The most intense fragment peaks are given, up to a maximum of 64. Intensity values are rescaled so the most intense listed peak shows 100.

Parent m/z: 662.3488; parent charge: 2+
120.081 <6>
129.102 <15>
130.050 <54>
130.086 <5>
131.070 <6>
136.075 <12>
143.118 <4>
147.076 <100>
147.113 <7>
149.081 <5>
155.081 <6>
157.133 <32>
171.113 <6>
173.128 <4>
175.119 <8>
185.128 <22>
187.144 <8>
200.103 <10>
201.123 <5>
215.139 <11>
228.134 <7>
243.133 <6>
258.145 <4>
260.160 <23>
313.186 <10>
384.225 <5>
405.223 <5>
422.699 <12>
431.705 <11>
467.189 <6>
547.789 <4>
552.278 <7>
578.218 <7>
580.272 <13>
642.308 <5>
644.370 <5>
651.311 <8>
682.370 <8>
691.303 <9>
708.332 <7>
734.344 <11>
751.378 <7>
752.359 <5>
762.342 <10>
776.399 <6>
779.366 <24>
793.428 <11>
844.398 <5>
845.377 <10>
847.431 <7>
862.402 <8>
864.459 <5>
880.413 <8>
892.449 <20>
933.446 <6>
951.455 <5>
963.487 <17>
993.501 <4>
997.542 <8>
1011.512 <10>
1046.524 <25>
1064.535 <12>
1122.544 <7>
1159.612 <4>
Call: LAQAEEHLATLQ
Confidence: secure
Calculated mass: 1322.6830 Da
Mass error: +0.0 ppm
Explained intensity: 60%
Backbone bonds with an ion: 9 of 11
Observed mass: 1322.683 Da
Order not fixed by the main ion series: L1-A2
Matched peaks: 147.076 y1+ +Q, 260.160 y2+ +L, 1011.512 y9+, 185.128 b2+ +LA, 313.186 b3+ +Q, 384.225 b4+ +A, 642.308 b6+ +EE, 779.366 b7+ +H, 892.449 b8+ +L, 963.487 b9+ +A, 1064.535 b10+ +T, 130.050 y1-NH3+, 243.133 y2-NH3+, 993.501 y9-H2O+, 1122.544 y10-NH3+, 762.342 b7-NH3+, 1046.524 b10-H2O+, 1159.612 b11-H2O+, 157.133 a2+, 864.459 a8+, 187.144 internal TL-CO, 200.103 internal AQ, 215.139 internal TL, 467.189 internal AEEH

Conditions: The sample originates from Marchantia polymorpha. Protein cleavage by trypsin. Instrument = Orbitrap Exploris 480; fragmentation = HCD.